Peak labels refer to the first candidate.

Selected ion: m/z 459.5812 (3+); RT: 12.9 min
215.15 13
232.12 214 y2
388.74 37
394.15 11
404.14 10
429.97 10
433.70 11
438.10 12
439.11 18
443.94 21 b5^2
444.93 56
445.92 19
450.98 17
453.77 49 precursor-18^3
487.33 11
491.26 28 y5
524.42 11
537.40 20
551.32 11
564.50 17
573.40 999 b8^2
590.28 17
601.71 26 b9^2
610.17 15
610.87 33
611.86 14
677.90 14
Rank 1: [TMT6plex]-RNWTVSGDGR, 0.99
Modifications: a TMT 6/10/11-plex tag on the N-terminus; Calculated mass: 1375.7160 Da; Mass error: +4.2 ppm; Bonds covered: 3 of 9; Protein's organism: Mus musculus; Measured neutral mass: 1375.722 Da

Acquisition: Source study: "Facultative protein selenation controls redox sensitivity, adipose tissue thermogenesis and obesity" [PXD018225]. Taxon: Mus musculus. The peptides result from digestion with trypsin. Mass spectrometer LTQ Orbitrap Velos, fragmentation CID. Fragment masses are of low resolution, good to about 0.5 m/z.